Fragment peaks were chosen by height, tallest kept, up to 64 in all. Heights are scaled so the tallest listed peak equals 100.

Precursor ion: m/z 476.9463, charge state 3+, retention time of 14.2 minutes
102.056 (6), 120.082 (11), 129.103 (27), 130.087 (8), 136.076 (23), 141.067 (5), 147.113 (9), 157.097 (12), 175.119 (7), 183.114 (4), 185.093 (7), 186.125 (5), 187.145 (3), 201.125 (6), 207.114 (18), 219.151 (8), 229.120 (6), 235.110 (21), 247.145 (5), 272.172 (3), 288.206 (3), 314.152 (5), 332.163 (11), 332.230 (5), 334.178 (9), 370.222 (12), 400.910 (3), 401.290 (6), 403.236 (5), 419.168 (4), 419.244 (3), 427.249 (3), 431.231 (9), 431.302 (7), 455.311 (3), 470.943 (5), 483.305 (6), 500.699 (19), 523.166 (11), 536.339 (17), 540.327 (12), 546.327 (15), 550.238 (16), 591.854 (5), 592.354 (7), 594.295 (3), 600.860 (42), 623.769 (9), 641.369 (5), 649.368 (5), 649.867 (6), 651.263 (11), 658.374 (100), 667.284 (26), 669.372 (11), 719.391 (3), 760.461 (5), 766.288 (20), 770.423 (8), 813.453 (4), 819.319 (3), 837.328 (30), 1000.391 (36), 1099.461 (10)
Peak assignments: 102.056 [immonium E] | 175.119 [y1] | 201.125 [a2] | 229.120 [b2] | 288.206 [y2] | 400.910 [y10^3] | 401.290 [y3] | 470.943 [p-H2O^3] | 536.339 [y9^2] | 591.854 [y10-H2O^2] | 592.354 [y10-H2O^2 M+1] | 600.860 [y10^2] | 649.368 [y11-H2O^2] | 649.867 [y11-NH3^2] | 658.374 [y11^2]
Interpretation: LDEIRESGKILR [0.95]
Chemical formula: C61H109N19O20
Calculated monoisotopic mass: 1427.8096 Da
Precursor mass error: +5.2 ppm
Backbone bonds with an ion: 6 of 11
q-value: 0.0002
Protein match: NADH-quinone oxidoreductase subunit D (nuoD, A0A8S0X0P8)
Protein positions: 263-274
Taxon: Acididesulfobacillus acetoxydans
Measured neutral mass: 1427.817 Da
Probably mixed in: RVNLGETLDVGKK [z=3] - 147.113 [y1] | 332.230 [y3] | 370.222 [b3] | 431.302 [y4] | 483.305 [b4] | 540.327 [b5] | 546.327 [y5] | 669.372 [b6] | 760.461 [y7] | 770.423 [b7]

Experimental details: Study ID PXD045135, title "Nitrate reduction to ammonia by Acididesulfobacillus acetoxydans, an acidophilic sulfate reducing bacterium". This one is from Acididesulfobacillus acetoxydans. Experimental condition: strain: DSM 29876; material: cells; medium: anoxic basal medium with glycerol and yeast extract; time: mid-exponential phase; treatment: sulfate as electron acceptor (20 mM sulfate). The proteins had been digested by trypsin. For these measurements the instrument was Orbitrap Exploris 480 and fragmentation was done by HCD.